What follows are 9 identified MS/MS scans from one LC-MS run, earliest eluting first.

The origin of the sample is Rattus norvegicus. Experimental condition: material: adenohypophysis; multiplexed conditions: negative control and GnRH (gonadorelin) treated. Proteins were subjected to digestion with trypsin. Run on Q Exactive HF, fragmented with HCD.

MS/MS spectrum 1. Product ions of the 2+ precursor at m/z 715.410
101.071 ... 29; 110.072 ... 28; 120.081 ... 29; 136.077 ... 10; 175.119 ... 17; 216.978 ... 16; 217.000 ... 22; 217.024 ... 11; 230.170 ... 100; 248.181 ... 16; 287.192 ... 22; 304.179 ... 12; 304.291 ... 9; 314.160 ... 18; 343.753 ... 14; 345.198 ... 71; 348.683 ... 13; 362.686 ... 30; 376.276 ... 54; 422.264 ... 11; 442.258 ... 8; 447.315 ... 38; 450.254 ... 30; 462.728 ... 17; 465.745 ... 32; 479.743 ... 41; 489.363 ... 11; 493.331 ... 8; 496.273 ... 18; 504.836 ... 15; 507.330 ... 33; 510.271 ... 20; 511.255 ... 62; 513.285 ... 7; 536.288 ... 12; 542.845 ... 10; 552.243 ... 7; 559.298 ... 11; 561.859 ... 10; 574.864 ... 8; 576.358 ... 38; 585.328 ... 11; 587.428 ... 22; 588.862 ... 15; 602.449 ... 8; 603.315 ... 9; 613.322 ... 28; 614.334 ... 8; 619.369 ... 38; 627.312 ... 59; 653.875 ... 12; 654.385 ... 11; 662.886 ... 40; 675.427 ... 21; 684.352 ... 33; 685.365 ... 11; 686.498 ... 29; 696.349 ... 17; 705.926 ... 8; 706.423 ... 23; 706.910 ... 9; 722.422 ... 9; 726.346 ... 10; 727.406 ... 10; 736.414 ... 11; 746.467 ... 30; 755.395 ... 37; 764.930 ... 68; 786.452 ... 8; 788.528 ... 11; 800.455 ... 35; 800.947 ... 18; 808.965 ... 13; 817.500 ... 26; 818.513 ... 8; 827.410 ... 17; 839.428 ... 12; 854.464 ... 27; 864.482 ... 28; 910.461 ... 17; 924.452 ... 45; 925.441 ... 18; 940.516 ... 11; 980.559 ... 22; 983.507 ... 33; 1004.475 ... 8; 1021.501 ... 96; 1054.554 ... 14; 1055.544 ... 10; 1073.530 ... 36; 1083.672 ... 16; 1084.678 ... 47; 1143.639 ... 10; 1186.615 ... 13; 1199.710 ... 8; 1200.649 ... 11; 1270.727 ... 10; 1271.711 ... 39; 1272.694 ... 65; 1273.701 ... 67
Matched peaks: y1 +K(+229.16) (376.276), y2 +A (447.315), y3 +E (576.358), y4 +V (675.427), y5 +A (746.467), y6 +A (817.500), y7 +Y (980.559), y8 +Y (1143.639), b1 +(+229.16)-G (287.192), b2 +Y (450.254), b3 +Y (613.322), b4 +A (684.352), b5 +A (755.395), b6 +V (854.464), b7 +E (983.507), b8 +A (1054.554), a2 (422.264), a3 (585.328), Imm-Y (136.077), whole tag (230.170)
Sequence: (+229.16)-GYYAAVEAK(+229.16) [high]
Probably co-isolated: (+229.16)-HEMPPHIYAITDTAYR (3+, m/z 715.37): y1 (175.119), b2 (496.273), y4 (510.271), b3 (627.312), y6 (726.346), y7 (839.428), y8 (910.461), y9 (1073.530), y10 (1186.615)

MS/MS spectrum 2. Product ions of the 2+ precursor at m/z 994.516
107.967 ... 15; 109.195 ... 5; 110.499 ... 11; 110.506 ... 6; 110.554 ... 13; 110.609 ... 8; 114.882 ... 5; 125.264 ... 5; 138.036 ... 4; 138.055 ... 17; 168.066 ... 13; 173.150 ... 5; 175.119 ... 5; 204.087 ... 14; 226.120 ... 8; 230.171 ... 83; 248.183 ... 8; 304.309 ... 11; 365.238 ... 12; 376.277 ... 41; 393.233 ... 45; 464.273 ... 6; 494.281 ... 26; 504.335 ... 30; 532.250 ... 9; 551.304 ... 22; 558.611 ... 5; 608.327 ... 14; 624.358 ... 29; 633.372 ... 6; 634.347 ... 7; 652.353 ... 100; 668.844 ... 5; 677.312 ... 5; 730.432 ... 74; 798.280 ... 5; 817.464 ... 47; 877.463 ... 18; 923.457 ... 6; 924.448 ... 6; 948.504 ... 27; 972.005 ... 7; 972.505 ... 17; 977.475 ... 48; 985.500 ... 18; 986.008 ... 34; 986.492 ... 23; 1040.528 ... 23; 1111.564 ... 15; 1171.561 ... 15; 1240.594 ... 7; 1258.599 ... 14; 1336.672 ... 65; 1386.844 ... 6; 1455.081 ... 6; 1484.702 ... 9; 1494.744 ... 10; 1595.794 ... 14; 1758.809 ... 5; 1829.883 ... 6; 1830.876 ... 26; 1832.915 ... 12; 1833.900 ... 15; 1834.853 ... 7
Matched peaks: y1 +K(+229.16) (376.277), y2 +Q (504.335), y3 +E (633.372), y4 +P (730.432), y5 +S (817.464), y6 +M (948.504), y7 +Y (1111.564), y9 +PQ (1336.672), y9++ (668.844), y11 +GT (1494.744), y12 +T (1595.794), b1 +(+229.16)-Y (393.233), b2 +T (494.281), b3 +G (551.304), b4 +T (652.353), b6 +PQ (877.463), b7 +Y (1040.528), b8 +M (1171.561), b9 +S (1258.599), b11 +PE (1484.702), b4-H2O (634.347), b9-H2O (1240.594), a1 (365.238), a4 (624.358), parent-H2O++ (985.500), parent-NH3++ (986.008), internal PQ (226.120), whole tag (230.171)
Sequence: (+229.16)-YTGTPQYMSPEQK(+229.16) [high]

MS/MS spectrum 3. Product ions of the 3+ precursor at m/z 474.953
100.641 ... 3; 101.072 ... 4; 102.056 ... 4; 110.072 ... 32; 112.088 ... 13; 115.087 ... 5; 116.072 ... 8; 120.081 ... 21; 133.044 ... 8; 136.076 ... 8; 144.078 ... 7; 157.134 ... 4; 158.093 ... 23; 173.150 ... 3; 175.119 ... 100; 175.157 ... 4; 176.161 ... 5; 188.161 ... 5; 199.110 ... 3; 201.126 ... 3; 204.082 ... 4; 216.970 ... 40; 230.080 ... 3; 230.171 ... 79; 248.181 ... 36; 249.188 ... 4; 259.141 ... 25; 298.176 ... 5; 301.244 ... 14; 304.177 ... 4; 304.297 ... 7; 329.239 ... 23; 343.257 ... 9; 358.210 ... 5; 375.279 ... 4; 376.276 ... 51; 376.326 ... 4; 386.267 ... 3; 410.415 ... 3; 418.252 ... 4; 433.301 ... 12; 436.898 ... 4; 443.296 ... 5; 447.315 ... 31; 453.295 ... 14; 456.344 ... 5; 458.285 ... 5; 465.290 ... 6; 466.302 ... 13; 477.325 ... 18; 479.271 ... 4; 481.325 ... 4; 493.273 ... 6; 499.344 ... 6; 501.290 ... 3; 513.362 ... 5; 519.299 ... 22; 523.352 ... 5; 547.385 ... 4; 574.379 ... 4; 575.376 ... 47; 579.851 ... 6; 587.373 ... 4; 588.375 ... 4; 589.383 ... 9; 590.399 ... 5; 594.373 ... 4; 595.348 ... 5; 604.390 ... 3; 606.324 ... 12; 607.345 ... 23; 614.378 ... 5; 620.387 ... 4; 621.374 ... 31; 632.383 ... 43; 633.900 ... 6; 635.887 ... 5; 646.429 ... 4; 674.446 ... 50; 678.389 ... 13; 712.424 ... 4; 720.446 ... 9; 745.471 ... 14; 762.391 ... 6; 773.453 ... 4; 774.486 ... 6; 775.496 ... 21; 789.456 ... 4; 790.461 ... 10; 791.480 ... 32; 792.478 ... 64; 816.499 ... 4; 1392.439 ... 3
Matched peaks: y1 +K(+229.16) (376.276), y2 +A (447.315), y3 +C(+57.02) (607.345), y3++ (304.177), y4 +A (678.389), y5 +L (791.480), b2 +(+229.16)-TS (418.252), b3 +T (519.299), b4 +I (632.383), b5 +L (745.471), b6 +A (816.499), b3-H2O (501.290), b4-H2O (614.378), a4 (604.390), Imm-C(cam) (133.044), whole tag (230.171)
Sequence: (+229.16)-TSTILAC(+57.02)AK(+229.16) [high]

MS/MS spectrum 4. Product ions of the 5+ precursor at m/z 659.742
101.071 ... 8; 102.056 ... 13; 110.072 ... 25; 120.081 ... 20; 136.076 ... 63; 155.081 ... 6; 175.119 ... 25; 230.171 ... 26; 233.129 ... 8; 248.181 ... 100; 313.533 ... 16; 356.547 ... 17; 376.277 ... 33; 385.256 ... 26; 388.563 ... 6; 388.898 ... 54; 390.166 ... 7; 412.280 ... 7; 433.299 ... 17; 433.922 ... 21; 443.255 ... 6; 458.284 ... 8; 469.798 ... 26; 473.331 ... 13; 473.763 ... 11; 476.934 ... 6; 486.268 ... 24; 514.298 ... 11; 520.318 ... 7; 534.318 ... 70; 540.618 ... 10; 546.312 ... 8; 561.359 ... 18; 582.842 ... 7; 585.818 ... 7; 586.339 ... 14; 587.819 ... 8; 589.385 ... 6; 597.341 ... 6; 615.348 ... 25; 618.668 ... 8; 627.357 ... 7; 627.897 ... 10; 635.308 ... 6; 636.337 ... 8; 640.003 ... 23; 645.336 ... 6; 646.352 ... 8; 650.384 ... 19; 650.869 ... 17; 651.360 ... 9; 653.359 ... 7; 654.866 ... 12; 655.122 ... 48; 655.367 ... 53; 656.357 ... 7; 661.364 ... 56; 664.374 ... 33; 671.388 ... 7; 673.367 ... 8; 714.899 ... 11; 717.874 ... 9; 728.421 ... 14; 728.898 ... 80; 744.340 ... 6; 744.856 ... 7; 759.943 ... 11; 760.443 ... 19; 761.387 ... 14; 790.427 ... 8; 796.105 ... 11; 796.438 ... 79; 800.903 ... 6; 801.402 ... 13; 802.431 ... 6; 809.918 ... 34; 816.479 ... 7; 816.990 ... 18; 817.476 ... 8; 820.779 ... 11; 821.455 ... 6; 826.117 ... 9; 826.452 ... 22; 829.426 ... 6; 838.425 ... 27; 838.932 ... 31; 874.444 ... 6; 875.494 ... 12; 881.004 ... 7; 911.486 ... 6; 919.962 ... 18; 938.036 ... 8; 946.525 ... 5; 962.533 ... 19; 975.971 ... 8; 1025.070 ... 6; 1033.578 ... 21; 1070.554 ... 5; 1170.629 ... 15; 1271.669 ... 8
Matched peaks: y1 +R (175.119), y3 +PL (385.256), y4 +E (514.298), y5 +T (615.348), y6 +L (728.421), y7 +F (875.494), y8 +S (962.533), y9 +A (1033.578), y10 +H (1170.629), y10++ (585.818), y11 +T (1271.669), y11++ (636.337), y12++ +Y (717.874), y13++ +S (761.387), y14++ +P (809.918), y15++ +G (838.425), y16++ +Y (919.962), b3++ +(+229.16)-VHK(+229.16) (412.280), b4++ +D (469.798), b4+++ (313.533), b5++ +E (534.318), b5+++ (356.547), b6++ +P (582.842), b6+++ (388.898), b7++ +Y (664.374), b7+++ (443.255), b8++ +E (728.898), b8+++ (486.268), b9+++ +Y (540.618), b10++ +G (838.932), y5-H2O (597.341), y14-H2O++ (800.903), y14-NH3++ (801.402), y15-H2O++ (829.426), y17-NH3++ (975.971), b7-H2O++ (655.367), internal GP (155.081), internal EPY (390.166), Imm-E (102.056), Imm-H (110.072), Imm-F (120.081), Imm-Y (136.076), whole tag (230.171)
Sequence: (+229.16)-VHK(+229.16)DEPYEYGPSYTHASFLTEPLR [high]

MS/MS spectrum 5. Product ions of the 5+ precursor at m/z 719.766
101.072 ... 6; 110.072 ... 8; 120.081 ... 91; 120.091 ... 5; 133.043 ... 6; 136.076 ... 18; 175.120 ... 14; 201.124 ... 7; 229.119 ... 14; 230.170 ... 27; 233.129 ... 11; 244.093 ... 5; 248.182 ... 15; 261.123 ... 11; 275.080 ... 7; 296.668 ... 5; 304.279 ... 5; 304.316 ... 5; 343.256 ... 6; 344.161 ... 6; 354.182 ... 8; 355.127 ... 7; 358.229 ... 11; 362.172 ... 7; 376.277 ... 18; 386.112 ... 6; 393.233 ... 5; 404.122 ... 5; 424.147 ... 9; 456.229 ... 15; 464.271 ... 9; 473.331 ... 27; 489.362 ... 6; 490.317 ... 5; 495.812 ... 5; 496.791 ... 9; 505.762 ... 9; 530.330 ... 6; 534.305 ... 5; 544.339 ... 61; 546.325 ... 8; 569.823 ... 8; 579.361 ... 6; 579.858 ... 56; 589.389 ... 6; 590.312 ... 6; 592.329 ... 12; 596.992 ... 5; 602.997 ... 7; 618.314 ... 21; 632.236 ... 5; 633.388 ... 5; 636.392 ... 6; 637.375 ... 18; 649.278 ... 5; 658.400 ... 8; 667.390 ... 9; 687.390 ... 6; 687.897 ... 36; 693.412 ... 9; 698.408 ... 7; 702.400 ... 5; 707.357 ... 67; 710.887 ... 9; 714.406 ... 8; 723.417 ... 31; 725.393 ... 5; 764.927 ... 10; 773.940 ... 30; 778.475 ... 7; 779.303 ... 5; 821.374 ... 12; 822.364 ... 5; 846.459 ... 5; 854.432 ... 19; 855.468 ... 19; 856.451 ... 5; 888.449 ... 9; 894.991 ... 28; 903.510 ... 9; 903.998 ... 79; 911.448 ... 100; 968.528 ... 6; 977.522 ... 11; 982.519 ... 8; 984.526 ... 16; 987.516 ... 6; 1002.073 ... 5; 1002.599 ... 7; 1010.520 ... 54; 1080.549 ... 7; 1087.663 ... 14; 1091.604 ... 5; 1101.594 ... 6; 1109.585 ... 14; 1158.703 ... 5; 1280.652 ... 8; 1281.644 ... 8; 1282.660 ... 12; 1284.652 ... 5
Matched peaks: y1 +K(+229.16) (376.277), y2 +P (473.331), y4++ +C(+57.02)K(+229.16) (495.812), y5 +P (1087.663), y5++ (544.339), y6 +A (1158.703), y6++ (579.858), y7++ +D (637.375), y8++ +T (687.897), y9++ +A (723.417), y10++ +T (773.940), y11++ +Y (855.468), y12++ +P (903.998), y12+++ (602.997), y13++ +F (977.522), b1 +(+229.16)-Y (393.233), b2 +A (464.271), b3 +Q (592.329), b4 +D (707.357), b5 +F (854.432), b6 +G (911.448), b7 +V (1010.520), b8 +V (1109.585), y9-H2O++ (714.406), y10-H2O++ (764.927), y11-H2O++ (846.459), y12-H2O++ (894.991), y13-H2O++ (968.528), a7 (982.519), internal VE-CO (201.124), internal VE (229.119), internal PY-CO (233.129), internal QD (244.093), internal PY (261.123), internal NC(+57.02) (275.080), internal PYT-H2O (344.161), internal PYT (362.172), internal ENC(+57.02)-H2O (386.112), internal ENC(+57.02) (404.122), Imm-Q (101.072), Imm-F (120.081), Imm-C(cam) (133.043), Imm-Y (136.076), whole tag (230.170)
Sequence: (+229.16)-YAQDFGVVEENC(+57.02)FPYTATDAPC(+57.02)K(+229.16)PK(+229.16) [high]

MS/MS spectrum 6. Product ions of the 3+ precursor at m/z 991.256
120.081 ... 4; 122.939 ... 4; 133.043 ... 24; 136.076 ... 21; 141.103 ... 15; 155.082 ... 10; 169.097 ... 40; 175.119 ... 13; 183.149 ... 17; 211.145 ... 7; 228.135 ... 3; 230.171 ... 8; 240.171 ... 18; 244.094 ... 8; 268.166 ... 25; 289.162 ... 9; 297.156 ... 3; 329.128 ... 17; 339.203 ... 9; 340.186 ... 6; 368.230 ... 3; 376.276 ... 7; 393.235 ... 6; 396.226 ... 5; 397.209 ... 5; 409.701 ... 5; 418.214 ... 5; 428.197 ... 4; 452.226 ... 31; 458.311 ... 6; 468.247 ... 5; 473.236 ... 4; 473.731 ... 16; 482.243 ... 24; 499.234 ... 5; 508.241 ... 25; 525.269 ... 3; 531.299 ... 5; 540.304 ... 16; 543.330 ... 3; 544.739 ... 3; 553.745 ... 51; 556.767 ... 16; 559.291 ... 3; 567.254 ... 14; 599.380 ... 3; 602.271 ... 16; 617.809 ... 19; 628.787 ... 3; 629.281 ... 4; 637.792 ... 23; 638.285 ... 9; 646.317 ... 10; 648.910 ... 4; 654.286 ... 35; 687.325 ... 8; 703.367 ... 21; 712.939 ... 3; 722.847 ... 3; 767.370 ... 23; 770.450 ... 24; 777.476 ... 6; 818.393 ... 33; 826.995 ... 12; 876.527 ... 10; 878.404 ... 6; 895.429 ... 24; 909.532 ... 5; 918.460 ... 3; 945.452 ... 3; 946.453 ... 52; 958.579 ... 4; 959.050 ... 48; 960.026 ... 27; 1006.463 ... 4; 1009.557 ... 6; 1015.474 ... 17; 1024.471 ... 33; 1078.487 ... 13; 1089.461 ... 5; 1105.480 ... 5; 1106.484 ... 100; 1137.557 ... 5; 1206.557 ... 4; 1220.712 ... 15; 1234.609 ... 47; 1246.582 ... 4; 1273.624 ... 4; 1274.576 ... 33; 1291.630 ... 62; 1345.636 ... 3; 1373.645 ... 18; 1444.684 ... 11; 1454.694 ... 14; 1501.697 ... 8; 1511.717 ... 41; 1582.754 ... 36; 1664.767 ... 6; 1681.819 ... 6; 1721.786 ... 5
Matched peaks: y1 +K(+229.16) (376.276), y6 (909.532), y9 +PTI (1220.712), b7++ (599.380), b8++ +V (648.910), b9++ +Q (712.939), b10++ +D (770.450), b11++ +I (826.995), b12++ +V (876.527), Imm-F (120.081), whole tag (230.171)
Sequence: (+229.16)-LK(+229.16)PSNAQVQDIVPTIGFSIEK(+229.16) [fairly high]

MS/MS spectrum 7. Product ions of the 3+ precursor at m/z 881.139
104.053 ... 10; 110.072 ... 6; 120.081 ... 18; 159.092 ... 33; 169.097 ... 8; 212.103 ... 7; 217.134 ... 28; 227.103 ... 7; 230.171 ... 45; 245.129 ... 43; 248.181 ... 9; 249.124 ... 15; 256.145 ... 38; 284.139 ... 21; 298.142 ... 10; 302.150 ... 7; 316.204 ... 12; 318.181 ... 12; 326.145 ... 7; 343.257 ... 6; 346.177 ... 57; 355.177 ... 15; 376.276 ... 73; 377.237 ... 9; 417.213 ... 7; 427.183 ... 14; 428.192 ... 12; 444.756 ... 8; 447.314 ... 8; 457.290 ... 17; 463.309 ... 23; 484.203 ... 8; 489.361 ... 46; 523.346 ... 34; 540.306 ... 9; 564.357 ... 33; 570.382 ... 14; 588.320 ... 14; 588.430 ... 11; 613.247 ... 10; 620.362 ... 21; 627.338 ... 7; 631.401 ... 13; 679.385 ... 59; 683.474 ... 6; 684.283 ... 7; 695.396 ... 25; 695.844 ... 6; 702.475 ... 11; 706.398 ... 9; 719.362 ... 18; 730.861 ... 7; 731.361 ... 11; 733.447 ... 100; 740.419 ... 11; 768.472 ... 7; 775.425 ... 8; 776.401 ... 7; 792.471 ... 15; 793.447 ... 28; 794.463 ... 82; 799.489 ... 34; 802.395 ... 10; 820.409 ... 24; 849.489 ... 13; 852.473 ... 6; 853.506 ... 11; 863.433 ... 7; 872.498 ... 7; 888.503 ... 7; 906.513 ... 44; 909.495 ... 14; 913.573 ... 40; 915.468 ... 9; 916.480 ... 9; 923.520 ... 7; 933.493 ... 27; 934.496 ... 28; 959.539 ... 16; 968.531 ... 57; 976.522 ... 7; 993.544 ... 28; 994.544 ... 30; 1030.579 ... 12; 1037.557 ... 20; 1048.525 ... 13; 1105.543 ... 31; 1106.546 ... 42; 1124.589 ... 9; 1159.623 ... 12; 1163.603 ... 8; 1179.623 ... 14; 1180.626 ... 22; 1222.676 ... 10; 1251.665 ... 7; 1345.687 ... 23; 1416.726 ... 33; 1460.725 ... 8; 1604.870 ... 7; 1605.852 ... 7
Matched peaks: y1 +K(+229.16) (376.276), y2 +L (489.361), y3 +V (588.430), y4 +N (702.475), y6 +PN (913.573), y6++ (457.290), b4 (706.398), b6 +SI (906.513), b7 +M (1037.557), b8 +S (1124.589), y5-NH3 (799.489), y15-NH3++ (916.480), b5-H2O (775.425), b6-H2O (888.503), internal NPN (326.145), Imm-M (104.053), Imm-F (120.081), whole tag (230.171)
Sequence: (+229.16)-SLFESIMSTQSSSNPNNVLK(+229.16) [high]
Probably co-isolated: (+229.16)-FYSLLDPSYAK(+229.16) (2+, m/z 881.50): y2 (447.314), b2 (540.306), b3 (627.338), b4 (740.419), y5 (794.463), b5 (853.506), y6 (909.495), b6 (968.531)

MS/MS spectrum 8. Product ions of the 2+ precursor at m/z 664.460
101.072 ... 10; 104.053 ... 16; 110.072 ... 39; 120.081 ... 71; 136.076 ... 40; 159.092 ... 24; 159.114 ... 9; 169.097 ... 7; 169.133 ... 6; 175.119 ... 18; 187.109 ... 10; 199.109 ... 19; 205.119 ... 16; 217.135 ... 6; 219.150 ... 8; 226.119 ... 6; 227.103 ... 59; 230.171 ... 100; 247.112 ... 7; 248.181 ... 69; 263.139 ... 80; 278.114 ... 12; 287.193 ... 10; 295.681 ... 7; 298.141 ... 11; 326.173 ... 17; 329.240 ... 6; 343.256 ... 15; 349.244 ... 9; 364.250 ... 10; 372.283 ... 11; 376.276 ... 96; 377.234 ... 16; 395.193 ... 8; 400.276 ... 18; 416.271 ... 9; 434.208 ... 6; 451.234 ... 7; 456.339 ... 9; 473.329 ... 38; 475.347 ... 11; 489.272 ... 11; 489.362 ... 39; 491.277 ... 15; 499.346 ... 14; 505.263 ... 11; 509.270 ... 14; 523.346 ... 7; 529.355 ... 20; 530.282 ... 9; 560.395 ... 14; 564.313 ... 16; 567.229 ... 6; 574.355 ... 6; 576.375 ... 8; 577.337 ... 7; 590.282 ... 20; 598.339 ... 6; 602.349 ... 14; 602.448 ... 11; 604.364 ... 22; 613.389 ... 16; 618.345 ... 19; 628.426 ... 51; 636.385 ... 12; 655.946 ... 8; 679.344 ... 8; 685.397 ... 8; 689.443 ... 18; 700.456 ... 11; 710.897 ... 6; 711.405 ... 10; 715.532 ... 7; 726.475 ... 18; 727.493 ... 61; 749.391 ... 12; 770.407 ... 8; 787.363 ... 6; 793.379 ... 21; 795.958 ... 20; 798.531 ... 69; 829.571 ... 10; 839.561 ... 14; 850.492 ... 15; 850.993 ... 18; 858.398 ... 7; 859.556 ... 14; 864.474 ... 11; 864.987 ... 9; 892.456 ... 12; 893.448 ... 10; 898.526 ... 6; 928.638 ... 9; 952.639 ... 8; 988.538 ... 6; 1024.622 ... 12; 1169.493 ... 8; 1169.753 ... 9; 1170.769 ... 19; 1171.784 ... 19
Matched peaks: y1 +K(+229.16) (376.276), y2 +L (489.362), y3 +I (602.448), y4 +L (715.532), y5 +N (829.571), y6 +V (928.638), b1 +(+229.16)-G (287.193), b2 +I (400.276), b3 +V (499.346), b4 +N (613.389), b5 +L (726.475), b6 +I (839.561), b7 +L (952.639), a2 (372.283), parent-NH3++ (655.946), whole tag (230.171)
Sequence: (+229.16)-GIVNLILK(+229.16) [high]

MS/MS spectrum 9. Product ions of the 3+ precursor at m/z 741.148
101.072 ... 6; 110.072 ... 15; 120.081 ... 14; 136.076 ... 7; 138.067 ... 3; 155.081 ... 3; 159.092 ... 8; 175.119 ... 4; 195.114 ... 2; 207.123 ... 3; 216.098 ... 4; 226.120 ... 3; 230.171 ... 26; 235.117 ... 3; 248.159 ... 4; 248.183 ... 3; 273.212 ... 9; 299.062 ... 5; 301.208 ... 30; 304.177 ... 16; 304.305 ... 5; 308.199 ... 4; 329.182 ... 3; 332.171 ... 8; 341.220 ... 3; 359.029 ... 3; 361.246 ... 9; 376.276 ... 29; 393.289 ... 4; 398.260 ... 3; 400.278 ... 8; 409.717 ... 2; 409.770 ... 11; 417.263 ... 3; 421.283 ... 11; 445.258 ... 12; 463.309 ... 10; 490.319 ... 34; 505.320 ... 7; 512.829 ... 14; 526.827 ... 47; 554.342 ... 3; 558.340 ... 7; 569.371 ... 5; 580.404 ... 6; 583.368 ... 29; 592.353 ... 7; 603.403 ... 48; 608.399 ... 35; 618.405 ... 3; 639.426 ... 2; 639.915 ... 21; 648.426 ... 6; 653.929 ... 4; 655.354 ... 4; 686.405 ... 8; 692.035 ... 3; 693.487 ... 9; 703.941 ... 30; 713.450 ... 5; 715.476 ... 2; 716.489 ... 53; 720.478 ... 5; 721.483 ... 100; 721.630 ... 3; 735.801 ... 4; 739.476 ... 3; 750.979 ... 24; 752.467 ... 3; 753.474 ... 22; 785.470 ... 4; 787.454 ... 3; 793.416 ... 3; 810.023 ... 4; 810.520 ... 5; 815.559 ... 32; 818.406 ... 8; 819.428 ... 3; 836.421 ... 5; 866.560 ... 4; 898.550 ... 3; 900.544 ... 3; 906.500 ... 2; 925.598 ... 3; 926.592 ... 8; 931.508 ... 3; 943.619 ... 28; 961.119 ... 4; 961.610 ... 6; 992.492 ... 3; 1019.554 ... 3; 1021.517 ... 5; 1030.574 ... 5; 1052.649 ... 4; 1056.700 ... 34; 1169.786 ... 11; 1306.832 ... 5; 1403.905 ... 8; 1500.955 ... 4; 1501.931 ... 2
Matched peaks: y1 +K(+229.16) (376.276), y2 +N (490.319), y3 +L (603.403), y4 +I (716.489), y5 +V (815.559), y6 +Q (943.619), y7 +L (1056.700), y8 +L (1169.786), y9 +H (1306.832), y9++ (653.929), y10 +P (1403.905), y11 +P (1500.955), y11++ (750.979), y15++ (961.119), b1 +(+229.16)-A (301.208), b2 +P (398.260), b4 +PI (608.399), b5 +L (721.483), b8 +PPH (1052.649), b8++ (526.827), b9++ +L (583.368), b10++ +L (639.915), b11++ +Q (703.941), b12++ +V (753.474), b13++ +I (810.023), b14++ +L (866.560), y6-NH3 (926.592), a1 (273.212), a4 (580.404), a5 (693.487), internal PP (195.114), internal PPI (308.199), internal PPH (332.171), internal LQV (341.220), internal PPIL (421.283), internal LPPH (445.258), internal PPHLL (558.340), internal PPHLLQ (686.405), Imm-Q (101.072), Imm-H (110.072), whole tag (230.171), b13++ 13C (810.520)
Sequence: (+229.16)-APPILPPHLLQVILNK(+229.16) [high]